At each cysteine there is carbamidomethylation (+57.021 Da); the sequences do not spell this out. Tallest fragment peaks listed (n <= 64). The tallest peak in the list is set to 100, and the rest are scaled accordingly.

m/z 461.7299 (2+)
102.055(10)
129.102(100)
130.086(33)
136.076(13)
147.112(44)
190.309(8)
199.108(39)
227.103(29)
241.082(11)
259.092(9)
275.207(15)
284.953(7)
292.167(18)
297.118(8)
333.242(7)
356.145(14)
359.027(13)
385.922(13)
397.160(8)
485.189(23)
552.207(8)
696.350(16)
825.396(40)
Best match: PEEEYKK, probability 0.99
Mods: none
Formula: C41H63N9O15
Calculated monoisotopic mass: 921.4444 Da
Precursor mass error: +1.0 ppm
Explained intensity: 85%
Bond coverage: 6 of 6
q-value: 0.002
Marked peaks:
102.055(10) [imm. E]
129.102(100) [y1-H2O]
130.086(33) [y1-NH3]
136.076(13) [imm. Y]
147.112(44) [y1]
190.309(8) [none]
199.108(39) [a2]
227.103(29) [b2]
241.082(11) [internal EE-H2O]
259.092(9) [internal EE]
275.207(15) [y2]
284.953(7) [none]
292.167(18) [internal YK]
297.118(8) [none]
333.242(7) [none]
356.145(14) [b3]
359.027(13) [none]
385.922(13) [none]
397.160(8) [none]
485.189(23) [b4]
552.207(8) [none]
696.350(16) [y5]
825.396(40) [y6]

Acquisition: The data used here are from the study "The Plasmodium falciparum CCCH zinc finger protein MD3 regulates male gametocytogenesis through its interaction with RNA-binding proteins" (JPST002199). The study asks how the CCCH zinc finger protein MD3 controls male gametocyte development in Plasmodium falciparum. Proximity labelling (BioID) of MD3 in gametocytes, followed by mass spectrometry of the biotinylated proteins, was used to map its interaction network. The sample: organism: Plasmodium falciparum. Cleaved with trypsin. Precursors were fragmented using HCD.